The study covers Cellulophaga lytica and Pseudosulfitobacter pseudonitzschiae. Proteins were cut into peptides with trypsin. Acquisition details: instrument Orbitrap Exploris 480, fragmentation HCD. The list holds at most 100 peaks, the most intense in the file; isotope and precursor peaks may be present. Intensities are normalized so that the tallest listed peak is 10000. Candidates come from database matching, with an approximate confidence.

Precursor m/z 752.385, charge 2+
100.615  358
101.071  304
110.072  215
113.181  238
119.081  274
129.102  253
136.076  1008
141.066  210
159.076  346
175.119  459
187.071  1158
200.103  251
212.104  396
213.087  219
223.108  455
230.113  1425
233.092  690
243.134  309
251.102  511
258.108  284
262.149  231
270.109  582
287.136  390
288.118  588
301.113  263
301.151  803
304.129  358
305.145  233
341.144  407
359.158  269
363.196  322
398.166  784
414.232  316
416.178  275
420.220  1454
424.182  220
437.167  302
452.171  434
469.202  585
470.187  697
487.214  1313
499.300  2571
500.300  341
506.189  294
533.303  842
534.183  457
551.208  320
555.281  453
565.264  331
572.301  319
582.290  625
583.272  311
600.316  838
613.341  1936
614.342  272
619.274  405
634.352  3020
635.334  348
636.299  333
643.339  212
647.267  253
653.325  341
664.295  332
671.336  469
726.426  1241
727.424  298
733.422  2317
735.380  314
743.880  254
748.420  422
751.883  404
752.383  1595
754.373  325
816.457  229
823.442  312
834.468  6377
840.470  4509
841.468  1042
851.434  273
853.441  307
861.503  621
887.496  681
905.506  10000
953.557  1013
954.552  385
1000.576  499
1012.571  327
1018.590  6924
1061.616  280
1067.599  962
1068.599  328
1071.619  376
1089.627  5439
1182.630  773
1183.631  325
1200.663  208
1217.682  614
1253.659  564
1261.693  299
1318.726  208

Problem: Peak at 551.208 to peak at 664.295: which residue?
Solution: The spacing comes out at 113.087. That corresponds to leucine or isoleucine (L/I), residue mass 113.084.

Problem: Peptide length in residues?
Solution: The peptide has 13 residues.

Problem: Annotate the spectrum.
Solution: 136.076 is Imm-Y | 175.119 is y_1 | 223.108 is a_2 | 233.092 is b_2-18 | 251.102 is b_2 | 301.113 is internal-ADN | 304.129 is b_3-18 | 437.167 is b_4 | 499.300 is y_4 | 500.300 is y_4 isotope | 534.183 is b_5-17 | 551.208 is b_5 | 613.341 is y_5 | 614.342 is y_5 isotope | 636.299 is a_6 | 647.267 is b_6-17 | 664.295 is b_6 | 726.426 is y_6 | 727.424 is y_6 isotope | 743.880 is precursor-17^2+ | 752.383 is precursor^2+ | 823.442 is y_7-17 | 840.470 is y_7 | 841.468 is y_7 isotope | 953.557 is y_8 | 954.552 is y_8 isotope | 1067.599 is y_9 | 1068.599 is y_9 isotope | 1182.630 is y_10 | 1183.631 is y_10 isotope | 1253.659 is y_11

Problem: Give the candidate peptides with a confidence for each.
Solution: YSADNINLNPNIR
Certainty: very strong, 99%
Competing matches: none

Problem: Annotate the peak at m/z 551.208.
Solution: It is b_5 at m/z 551.208: the first 5 residues (YSADN), charge 1+.

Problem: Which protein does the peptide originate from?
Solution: Glutamate dehydrogenase (Celly_1161, F0RFP1, Cellulophaga lytica), residues 23 to 35.